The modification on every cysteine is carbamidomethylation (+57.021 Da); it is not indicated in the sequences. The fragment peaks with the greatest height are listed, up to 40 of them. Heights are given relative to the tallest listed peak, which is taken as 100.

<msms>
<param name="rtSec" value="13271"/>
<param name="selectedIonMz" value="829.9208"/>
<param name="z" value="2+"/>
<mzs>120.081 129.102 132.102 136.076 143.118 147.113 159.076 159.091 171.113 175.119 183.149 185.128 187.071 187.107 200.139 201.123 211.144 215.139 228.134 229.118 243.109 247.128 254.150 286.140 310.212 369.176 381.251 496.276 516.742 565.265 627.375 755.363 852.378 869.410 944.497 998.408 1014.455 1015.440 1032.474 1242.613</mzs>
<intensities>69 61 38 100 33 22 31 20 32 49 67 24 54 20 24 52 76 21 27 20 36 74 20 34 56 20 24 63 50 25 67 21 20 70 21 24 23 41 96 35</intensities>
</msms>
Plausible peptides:
* NQGGLGDINYPLVADL - 0.90
Modified residues: none
Molecular formula: C73H115N19O25
Monoisotopic mass: 1657.8312 Da
Mass error: -2.5 ppm
Explained intensity: 51%
Cleavages seen: 7 of 15
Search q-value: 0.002
Peptide ends: one end was not made by the enzyme
Assignments:
- y1, 132.102
- y2, 247.128
- y6, 627.375
- b2, 243.109
- b8, 755.363
- b9, 869.410
- b10, 1032.474
- b12, 1242.613
- y2-H2O, 229.118
- b9-NH3, 852.378
- b10-H2O, 1014.455
- b10-NH3, 1015.440
- internal-GGL, 228.134
- internal-LGD, 286.140
- internal-PLV, 310.212
- internal-PLVA, 381.251
- internal-PLVAD, 496.276
- imm Y, 136.076

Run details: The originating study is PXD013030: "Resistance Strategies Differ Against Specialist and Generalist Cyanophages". Experimental condition: organism: Synechococcus; treatment: cyanophage infection. Proteolysis was carried out with trypsin. The measurements used Q Exactive as the mass spectrometer and HCD for fragmentation.